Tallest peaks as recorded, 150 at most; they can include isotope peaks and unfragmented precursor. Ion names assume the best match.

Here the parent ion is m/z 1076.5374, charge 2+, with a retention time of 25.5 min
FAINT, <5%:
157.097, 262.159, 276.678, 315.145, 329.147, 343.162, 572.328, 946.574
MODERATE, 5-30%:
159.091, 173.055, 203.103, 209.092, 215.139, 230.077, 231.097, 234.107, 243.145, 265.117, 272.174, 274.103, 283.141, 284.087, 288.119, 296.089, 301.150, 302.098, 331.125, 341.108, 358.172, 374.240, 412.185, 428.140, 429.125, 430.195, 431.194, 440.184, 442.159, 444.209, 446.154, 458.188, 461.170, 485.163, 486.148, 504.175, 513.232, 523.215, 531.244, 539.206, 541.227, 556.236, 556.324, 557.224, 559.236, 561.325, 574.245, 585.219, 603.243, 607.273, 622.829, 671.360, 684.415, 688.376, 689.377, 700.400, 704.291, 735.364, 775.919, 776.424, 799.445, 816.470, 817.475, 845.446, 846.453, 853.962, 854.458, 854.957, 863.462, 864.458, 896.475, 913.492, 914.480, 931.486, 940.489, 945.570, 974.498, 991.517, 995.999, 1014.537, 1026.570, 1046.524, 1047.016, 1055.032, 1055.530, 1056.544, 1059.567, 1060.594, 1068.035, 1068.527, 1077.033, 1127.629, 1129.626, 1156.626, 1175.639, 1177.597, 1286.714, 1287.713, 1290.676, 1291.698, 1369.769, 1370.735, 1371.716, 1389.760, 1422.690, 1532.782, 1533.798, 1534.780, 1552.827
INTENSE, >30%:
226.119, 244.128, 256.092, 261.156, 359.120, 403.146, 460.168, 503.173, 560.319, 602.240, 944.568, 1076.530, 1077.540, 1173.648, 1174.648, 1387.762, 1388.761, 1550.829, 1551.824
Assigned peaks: 157.097 internal GV | 159.091 imm W | 173.055 internal GD | 215.139 internal TL | 230.077 internal ND | 243.145 y2-18 | 244.128 y2-17 | 256.092 b2-18 | 261.156 y2 | 262.159 y2 13C | 265.117 internal YT | 274.103 b2 | 284.087 internal EGD-18 | 302.098 internal EGD | 315.145 internal QW | 329.147 internal GDGV | 331.125 b3 | 343.162 internal LND | 358.172 internal NDK | 359.120 internal EGDG | 374.240 y3 | 428.140 b4-18 | 444.209 internal TLND | 446.154 b4 | 485.163 b5-18 | 503.173 b5 | 504.175 b5 13C | 556.324 internal KQWI | 560.319 y4 | 561.325 y4 13C | 574.245 a6 | 602.240 b6 | 603.243 b6 13C | 688.376 y5 | 689.377 y5 13C | 775.919 y12^2 | 776.424 y12^2 13C | 799.445 y6-17 | 816.470 y6 | 817.475 y6 13C | 845.446 y14-17^2 | 853.962 y14^2 | 854.458 y14^2 13C | 854.957 y14^2 13C2 | 944.568 y7 | 945.570 y7 13C | 946.574 y7 13C2 | 995.999 y17-17^2 | 1076.530 precursor^2 | 1077.033 precursor^2 13C | 1173.648 y9 | 1174.648 y9 13C | 1286.714 y10 | 1287.713 y10 13C | 1369.769 y11-18 | 1370.735 y11-17 | 1387.762 y11 | 1388.761 y11 13C | 1389.760 y11 13C2 | 1533.798 y12-17 | 1550.829 y12 | 1551.824 y12 13C | 1552.827 y12 13C2
Match: [+43.0058]-TEGDGVYTLNDKKQWINK, confident, 99%
Mods: carbamylation on the N-terminus; Elemental formula: C94H146N26O32; Monoisotopic mass: 2151.0596 Da; Precursor mass error: +0.3 ppm; Share of listed intensity explained: 61%

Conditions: This sample is of Homo sapiens origin. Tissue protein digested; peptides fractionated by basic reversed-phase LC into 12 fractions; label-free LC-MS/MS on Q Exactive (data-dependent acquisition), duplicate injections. Experimental condition: material: lung tissue; clinical group: lung squamous cell carcinoma tumor; method: label-free LC-MS/MS, Q Exactive, basic reversed-phase fractionation; fraction: bRPLC fraction 02. Protease: trypsin. MS/MS fragmentation: HCD.